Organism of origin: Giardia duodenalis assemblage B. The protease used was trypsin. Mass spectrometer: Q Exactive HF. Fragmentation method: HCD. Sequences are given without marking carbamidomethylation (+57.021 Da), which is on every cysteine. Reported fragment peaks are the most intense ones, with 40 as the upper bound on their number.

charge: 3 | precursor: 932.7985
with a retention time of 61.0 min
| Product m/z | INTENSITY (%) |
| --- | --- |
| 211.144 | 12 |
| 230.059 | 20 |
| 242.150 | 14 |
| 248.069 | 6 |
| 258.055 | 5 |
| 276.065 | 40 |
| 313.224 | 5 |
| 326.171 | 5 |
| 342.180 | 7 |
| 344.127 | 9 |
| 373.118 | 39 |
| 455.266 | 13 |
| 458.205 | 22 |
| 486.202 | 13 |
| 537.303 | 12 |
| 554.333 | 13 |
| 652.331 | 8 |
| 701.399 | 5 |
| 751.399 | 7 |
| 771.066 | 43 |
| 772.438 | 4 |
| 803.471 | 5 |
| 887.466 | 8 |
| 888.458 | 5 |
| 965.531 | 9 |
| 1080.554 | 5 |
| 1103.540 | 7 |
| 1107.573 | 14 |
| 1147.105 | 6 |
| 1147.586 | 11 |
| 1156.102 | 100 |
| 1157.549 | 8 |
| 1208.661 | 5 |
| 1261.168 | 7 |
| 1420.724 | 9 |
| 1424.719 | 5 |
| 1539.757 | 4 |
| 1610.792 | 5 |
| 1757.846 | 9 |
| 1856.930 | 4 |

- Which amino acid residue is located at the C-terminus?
  Lysine (K).

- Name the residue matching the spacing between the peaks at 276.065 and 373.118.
  The gap amounts to 97.053; the matching residue is proline (P) at residue mass 97.053.

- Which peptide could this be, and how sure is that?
  CDPLPPFIVFADTDKDTLVDNYLK (confidence 99%)

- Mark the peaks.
  m/z 211.144: internal PL
m/z 248.069: a2
m/z 258.055: b2-H2O
m/z 276.065: b2
m/z 326.171: internal DPL
m/z 342.180: internal PPF
m/z 373.118: b3
m/z 455.266: internal LPPF
m/z 458.205: a4
m/z 486.202: b4
m/z 537.303: y4
m/z 554.333: internal PPFIV
m/z 652.331: y5
m/z 701.399: internal PPFIVF
m/z 751.399: y6
m/z 965.531: y8
m/z 1080.554: y9
m/z 1107.573: y19^2
m/z 1147.586: y20-NH3^2
m/z 1156.102: y20^2
m/z 1208.661: y10
m/z 1261.168: y22^2
m/z 1424.719: y12
m/z 1539.757: y13
m/z 1610.792: y14
m/z 1757.846: y15
m/z 1856.930: y16

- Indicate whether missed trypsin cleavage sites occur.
  Count: 1. Location: after K15.

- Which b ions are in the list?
  b2, b3 and b4.

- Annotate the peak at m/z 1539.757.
  You are looking at y13 at m/z 1539.757, which corresponds to the last 13 residues (DTDKDTLVDNYLK), charge 1+.